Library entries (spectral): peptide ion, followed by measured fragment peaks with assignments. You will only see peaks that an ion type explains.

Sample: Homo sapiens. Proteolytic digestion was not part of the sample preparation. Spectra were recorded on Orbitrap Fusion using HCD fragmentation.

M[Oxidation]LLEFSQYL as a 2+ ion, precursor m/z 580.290
84.044 = 10 = immonium E-H2O
86.096 = 43 = immonium L/I
101.071 = 7 = immonium Q
120.080 = 58 = immonium F
132.102 = 40 = y1
136.075 = 100 = immonium Y
197.128 = 4 = b2-CH4SO
233.131 = 14 = a2
261.127 = 16 = b2
295.165 = 37 = y2
374.211 = 22 = b3
503.253 = 14 = b4
571.289 = 5 = parent-H2O++
650.321 = 13 = b5
737.354 = 5 = b6
847.401 = 11 = b7-H2O
865.412 = 55 = b7
1028.478 = 21 = b8
Estimated confidence: very strong, 99%

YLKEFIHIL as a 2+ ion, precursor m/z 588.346
84.081 = 28 = immonium K-NH3
86.096 = 61 = immonium L/I
110.071 = 71 = immonium H
120.081 = 13 = immonium F
136.076 = 100 = immonium Y
223.156 = 22 = internal IH-CO
245.186 = 21 = y2
249.160 = 57 = a2
251.151 = 29 = internal IH
277.119 = 8 = internal EF
277.155 = 13 = b2
382.245 = 23 = y3
398.220 = 12 = internal FIH
450.272 = 20 = y7++
466.257 = 31 = b7++
518.298 = 10 = internal LKEF
522.800 = 24 = b8++
527.262 = 13 = internal EFIH
534.293 = 9 = b4
771.440 = 15 = y6
794.445 = 23 = b6
899.535 = 34 = y7
931.506 = 27 = b7
Estimated confidence: very strong, 99%